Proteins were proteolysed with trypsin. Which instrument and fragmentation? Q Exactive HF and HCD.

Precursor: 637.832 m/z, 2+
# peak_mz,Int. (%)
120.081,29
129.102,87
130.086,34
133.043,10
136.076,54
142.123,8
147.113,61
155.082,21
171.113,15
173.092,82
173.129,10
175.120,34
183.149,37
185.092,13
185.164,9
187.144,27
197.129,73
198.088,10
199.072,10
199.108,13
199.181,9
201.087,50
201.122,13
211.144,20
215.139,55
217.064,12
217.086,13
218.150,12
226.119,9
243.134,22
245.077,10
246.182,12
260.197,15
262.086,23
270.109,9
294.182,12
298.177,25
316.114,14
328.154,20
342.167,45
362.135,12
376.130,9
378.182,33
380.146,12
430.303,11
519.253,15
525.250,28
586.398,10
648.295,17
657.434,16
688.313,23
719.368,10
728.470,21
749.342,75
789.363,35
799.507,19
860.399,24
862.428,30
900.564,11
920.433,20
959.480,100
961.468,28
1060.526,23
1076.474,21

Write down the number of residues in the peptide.
A total of 11 residues.

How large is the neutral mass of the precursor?
That works out to 1273.649 Da: (m/z − 1.00728) × 2.

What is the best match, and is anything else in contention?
{"ITTPLTEEQSR": 0.99}

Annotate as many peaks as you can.
* 175.120 = y1
* 519.253 = y4
* 648.295 = y5
* 749.342 = y6
* 862.428 = y7
* 959.480 = y8
* 1060.526 = y9
* 215.139 = b2
* 197.129 = b2-H2O
* 298.177 = b3-H2O
* 187.144 = a2